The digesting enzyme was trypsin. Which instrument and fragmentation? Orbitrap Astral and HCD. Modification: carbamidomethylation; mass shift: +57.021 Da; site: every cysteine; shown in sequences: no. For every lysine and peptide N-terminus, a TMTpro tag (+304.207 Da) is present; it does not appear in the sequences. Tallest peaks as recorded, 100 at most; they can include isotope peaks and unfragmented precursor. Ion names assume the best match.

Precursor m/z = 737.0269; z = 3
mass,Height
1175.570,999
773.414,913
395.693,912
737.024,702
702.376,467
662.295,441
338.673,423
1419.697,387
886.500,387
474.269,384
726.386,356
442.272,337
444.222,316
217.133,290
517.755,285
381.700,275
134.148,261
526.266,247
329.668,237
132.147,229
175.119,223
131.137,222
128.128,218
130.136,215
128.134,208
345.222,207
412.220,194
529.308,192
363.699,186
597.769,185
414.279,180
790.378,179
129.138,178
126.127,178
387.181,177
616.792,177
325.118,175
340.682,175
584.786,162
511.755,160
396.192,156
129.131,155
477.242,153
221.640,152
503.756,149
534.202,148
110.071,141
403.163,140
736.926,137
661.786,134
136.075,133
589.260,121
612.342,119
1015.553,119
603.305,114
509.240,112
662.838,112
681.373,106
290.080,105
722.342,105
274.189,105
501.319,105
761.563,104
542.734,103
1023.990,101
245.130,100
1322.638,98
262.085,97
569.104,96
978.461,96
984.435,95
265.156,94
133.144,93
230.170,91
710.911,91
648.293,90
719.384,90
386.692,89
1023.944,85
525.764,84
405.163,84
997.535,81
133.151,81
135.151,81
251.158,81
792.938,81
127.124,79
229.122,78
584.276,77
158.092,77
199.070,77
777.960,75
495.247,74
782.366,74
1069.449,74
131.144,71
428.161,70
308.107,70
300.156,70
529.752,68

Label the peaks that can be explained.
y10 (1175.57), y7 (773.41), b4++ (395.69), precursor+++ (737.02), y6 (702.38), b8++ (662.30), b3++ (338.67), y12 (1419.70), y8 (886.50), y4 (474.27), b4-CH4SO (726.39), b1 (442.27), b5++ (444.22), internal PF-CO (217.13), b6++ (517.76), reporter (134.15), b3-H2O++ (329.67), reporter (132.15), y1 (175.12), reporter (131.14), reporter (128.13), reporter (130.14), reporter (128.13), y3 (345.22), b2 (529.31), b7++ (597.77), a1 (414.28), b4 (790.38), reporter (129.14), reporter (126.13), b4-NH3++ (387.18), b4++ isotope (396.19), reporter (129.13), b1++ (221.64), internal PFCE (534.20), imm(H) (110.07), internal CEI (403.16), b7-NH3++ (589.26), b3-CH4SO (612.34), y9 (1015.55), y5 (603.31), b6-NH3++ (509.24), internal CE (290.08), y2 (274.19), a2 (501.32), internal PF (245.13), y11 (1322.64), internal M(+15.99)N (262.09), b2++ (265.16), reporter (133.14), b4-H2O++ (386.69), y9-H2O (997.54), reporter (133.15), reporter (135.15), reporter (127.12), y4-NH3++ (229.12), y1-NH3 (158.09), reporter (131.14), internal FC (308.11), internal AVE (300.16)

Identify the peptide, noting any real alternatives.
HSM(+15.99)NPFCEIAVEEAVR
Match confidence: very strong, 99%
Other candidates: -

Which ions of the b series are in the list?
b1, b2, b3, b4, b5, b6, b7 and b8.